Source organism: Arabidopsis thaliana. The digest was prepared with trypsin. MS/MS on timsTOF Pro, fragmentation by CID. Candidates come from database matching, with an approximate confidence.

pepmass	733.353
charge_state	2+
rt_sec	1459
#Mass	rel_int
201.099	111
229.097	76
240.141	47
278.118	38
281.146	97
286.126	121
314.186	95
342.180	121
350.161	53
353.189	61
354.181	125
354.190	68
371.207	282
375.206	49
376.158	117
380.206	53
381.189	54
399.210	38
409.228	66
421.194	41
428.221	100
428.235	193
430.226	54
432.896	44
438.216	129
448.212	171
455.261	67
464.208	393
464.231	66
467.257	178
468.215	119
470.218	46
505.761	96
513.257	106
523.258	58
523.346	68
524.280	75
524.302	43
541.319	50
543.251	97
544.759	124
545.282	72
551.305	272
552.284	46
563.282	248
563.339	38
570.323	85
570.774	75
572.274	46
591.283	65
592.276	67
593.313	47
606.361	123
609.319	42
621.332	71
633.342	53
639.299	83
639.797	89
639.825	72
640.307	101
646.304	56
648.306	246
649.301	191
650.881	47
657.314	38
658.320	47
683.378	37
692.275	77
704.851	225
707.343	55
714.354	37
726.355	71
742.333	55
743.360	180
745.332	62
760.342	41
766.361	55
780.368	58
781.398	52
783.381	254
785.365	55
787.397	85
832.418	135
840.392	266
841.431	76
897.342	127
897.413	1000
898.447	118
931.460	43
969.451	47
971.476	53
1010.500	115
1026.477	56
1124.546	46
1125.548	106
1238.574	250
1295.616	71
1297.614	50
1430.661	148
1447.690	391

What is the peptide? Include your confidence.
GIGGGGGLGGGYVGGGHH
P(correct): 0.99

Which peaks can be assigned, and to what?
229.10 internal GGGG, 278.12 internal GGY, 314.19 a5+, 342.18 b5+, 350.16 y3+, 371.21 a6+, 381.19 b6-H2O+, 399.21 b6+, 438.22 b7-H2O+, 464.21 y5+, 505.76 y11++, 551.31 b8-H2O+, 563.28 y6+, 591.28 y14++, 648.31 y16++, 704.85 y17++, 726.36 y7+, 840.39 y9+, 897.41 y10+, 1010.50 y11+, 1124.55 y13+, 1238.57 y15+, 1295.62 y16+

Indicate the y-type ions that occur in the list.
y3, y5, y6, y7, y9, y10, y11, y13, y14, y15, y16 and y17.

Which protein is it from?
Glycine-rich protein 23 (GRP23, O48848), residues 184 to 201 (not unique: other genes encoding it, 1).